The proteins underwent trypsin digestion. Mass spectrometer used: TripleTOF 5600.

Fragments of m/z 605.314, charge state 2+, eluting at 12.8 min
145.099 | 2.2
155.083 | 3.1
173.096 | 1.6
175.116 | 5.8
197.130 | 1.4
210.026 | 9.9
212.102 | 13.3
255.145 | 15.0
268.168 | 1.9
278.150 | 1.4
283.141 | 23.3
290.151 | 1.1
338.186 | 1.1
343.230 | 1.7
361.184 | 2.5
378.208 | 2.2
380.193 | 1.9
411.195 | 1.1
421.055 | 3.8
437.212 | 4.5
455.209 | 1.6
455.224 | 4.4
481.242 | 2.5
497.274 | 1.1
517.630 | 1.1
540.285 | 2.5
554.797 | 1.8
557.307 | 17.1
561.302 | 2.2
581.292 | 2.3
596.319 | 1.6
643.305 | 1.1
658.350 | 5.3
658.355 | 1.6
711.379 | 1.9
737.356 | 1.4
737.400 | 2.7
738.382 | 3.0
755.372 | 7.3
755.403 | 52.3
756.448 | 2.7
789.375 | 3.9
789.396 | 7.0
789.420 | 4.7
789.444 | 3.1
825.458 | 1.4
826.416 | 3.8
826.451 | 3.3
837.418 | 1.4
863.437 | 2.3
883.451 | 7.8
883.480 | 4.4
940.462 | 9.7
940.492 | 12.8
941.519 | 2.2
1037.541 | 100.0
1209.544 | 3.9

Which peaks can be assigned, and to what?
[(1037.541, "y11"), (755.403, "y7"), (283.141, "APGG internal"), (557.307, "y5"), (212.102, "PGG internal"), (940.492, "y10"), (883.451, "y9"), (175.116, "y1"), (658.350, "y6"), (437.212, "b6-H2O"), (455.224, "b6"), (826.451, "y8"), (155.083, "b2-H2O"), (738.382, "y7-NH3"), (737.400, "y7-H2O"), (481.242, "PGGAPT internal"), (361.184, "y3"), (540.285, "y5-NH3"), (581.292, "PTPVAD internal"), (145.099, "a2"), (378.208, "y7²⁺"), (268.168, "PVA internal"), (380.193, "PGGAP internal"), (554.797, "y12²⁺"), (173.096, "b2"), (596.319, "parent-H2O²⁺"), (197.130, "PV internal"), (290.151, "y2")]

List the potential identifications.
1. TAPGGAPTPVADR (confident)

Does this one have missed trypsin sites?
None present.